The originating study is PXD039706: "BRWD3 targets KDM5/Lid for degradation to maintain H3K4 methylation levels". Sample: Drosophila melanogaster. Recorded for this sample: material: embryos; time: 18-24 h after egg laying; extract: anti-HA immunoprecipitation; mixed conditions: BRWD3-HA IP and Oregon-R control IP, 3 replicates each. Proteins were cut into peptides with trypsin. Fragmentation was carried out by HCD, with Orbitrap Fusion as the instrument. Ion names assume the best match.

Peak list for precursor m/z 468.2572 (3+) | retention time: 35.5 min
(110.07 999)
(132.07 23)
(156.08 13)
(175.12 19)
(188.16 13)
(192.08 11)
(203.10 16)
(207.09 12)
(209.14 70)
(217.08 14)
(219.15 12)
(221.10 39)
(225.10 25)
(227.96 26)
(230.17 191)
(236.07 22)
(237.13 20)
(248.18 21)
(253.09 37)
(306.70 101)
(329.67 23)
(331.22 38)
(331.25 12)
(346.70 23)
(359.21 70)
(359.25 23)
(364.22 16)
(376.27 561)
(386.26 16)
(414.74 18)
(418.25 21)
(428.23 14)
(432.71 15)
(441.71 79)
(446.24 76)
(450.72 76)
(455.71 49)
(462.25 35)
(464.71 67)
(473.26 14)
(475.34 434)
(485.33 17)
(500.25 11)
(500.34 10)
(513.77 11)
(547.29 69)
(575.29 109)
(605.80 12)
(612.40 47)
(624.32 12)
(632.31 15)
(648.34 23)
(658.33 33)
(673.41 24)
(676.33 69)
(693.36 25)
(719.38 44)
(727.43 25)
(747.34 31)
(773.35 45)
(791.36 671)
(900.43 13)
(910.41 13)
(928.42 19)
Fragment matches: {"y1+": 376.27, "y2+": 475.34, "y3+": 612.40, "y3++": 306.70, "y5++": 414.74, "b3+": 575.29, "b5+": 791.36, "b6+": 928.42, "b6++": 464.71, "y1-NH3+": 359.25, "b5-H2O+": 773.35, "b6-H2O+": 910.41, "b6-H2O++": 455.71, "a2+": 446.24, "a3+": 547.29, "a6+": 900.43, "precursor-H2O+++": 462.25, "internal SH-H2O": 207.09, "internal HV-CO": 209.14, "internal ES": 217.08, "internal SH": 225.10, "internal HV": 237.13, "immonium H": 110.07, "intact tag": 230.17}
Proposed peptide: [TMT6plex]-DETESHVK[TMT6plex] (more likely than not, 80%); [TMT6plex]-DTEESHVK[TMT6plex] (less likely, 10%)
The order of two neighbouring residues is in doubt.
Measured neutral mass: 1401.750 Da